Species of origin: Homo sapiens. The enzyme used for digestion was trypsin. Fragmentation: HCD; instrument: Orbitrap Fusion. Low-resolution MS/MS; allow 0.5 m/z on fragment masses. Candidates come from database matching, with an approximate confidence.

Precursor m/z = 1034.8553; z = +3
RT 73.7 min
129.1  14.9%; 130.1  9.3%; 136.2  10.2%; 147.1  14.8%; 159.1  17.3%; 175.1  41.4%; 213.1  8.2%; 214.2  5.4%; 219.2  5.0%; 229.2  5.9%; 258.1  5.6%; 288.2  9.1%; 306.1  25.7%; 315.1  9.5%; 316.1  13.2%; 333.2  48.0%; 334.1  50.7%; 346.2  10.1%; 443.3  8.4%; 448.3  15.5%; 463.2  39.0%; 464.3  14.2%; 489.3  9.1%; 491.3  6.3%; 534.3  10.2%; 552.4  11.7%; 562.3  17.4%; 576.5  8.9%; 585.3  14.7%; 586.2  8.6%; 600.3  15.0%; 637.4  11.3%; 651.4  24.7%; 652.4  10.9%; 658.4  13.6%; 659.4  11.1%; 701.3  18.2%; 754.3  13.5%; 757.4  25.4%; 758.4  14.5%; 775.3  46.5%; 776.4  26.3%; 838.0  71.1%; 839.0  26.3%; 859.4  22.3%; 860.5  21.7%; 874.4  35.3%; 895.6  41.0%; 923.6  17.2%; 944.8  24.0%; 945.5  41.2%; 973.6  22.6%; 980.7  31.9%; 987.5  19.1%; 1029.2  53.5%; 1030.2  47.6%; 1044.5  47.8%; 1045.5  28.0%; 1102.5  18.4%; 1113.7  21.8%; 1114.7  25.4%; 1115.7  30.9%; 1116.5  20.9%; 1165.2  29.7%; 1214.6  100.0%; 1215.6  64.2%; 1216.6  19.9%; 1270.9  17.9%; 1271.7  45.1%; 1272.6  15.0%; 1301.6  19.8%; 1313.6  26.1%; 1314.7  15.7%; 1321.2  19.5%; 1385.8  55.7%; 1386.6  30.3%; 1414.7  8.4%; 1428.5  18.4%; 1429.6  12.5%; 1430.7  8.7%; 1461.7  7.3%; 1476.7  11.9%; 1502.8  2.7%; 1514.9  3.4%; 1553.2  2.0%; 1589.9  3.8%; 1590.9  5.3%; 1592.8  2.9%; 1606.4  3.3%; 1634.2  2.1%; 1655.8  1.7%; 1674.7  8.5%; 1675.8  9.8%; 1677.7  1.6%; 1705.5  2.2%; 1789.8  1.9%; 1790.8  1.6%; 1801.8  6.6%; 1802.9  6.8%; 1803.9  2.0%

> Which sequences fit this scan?
* GREGSLTGTKDQAPDEFVGLGLVGGNVDWK (0.99)

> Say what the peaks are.
147.1 = y1, 333.2 = y2, 448.3 = y3, 775.3 = y7, 874.4 = y8, 1044.5 = y10, 1214.6 = y12, 1313.6 = y13, 1589.9 = y15, 1801.8 = y17, 600.3 = b6, 701.3 = b7, 859.4 = b9, 1102.5 = b11, 1301.6 = b13, 651.4 = b13^2, 757.4 = b15^2, 1789.8 = b17, 895.6 = b17^2, 973.6 = b19^2, 1385.8 = b28^2, 129.1 = y1-18, 316.1 = y2-17, 1113.7 = y21-18^2, 315.1 = a3 or y2-18, 987.5 = y9 or b10, 159.1 = imm(W), 776.4 = y7 M+1, 1045.5 = y10 M+1, 1215.6 = y12 M+1, 1314.7 = y13 M+1, 1790.8 = b17 M+1, 1802.9 = y17 M+1

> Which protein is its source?
Brefeldin A-inhibited guanine nucleotide-exchange protein 1 (ARFGEF1, Q9Y6D6), residues 1075 to 1104.

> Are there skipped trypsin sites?
Yes; the enzyme missed 2, after R2 and K10.